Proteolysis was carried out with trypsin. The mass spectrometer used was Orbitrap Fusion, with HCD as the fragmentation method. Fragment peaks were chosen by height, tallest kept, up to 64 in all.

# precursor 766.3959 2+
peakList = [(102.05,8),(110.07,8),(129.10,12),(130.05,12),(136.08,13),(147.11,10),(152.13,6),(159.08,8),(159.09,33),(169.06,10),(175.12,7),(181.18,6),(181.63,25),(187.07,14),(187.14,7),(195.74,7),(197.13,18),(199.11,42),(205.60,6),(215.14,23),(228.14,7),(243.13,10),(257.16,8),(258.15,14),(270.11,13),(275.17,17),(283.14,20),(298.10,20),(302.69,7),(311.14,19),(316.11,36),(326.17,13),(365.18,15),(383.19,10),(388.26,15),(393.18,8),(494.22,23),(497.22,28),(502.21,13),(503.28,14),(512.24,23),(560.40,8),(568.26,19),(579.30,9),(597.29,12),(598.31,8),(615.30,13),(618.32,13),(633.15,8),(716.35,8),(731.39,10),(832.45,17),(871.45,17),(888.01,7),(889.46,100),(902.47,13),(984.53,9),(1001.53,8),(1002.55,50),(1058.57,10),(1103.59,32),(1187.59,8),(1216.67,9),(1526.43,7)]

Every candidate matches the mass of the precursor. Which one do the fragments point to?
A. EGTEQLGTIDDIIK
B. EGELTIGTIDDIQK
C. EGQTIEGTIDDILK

Candidate B.

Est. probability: 99%
Labelled peaks: 147.11 (y1), 275.17 (y2), 388.26 (y3), 503.28 (y4), 618.32 (y5), 731.39 (y6), 832.45 (y7), 889.46 (y8), 1002.55 (y9), 1103.59 (y10), 1216.67 (y11), 187.07 (b2), 316.11 (b3), 129.10 (y1-H2O), 257.16 (y2-H2O), 258.15 (y2-NH3), 871.45 (y8-H2O), 984.53 (y9-H2O), 169.06 (b2-H2O), 298.10 (b3-H2O), 512.24 (b5-H2O), 102.05 (a1), 159.08 (a2), 187.14 (internal LT-CO), 197.13 (internal LT-H2O), 215.14 (internal LT), 243.13 (internal EL)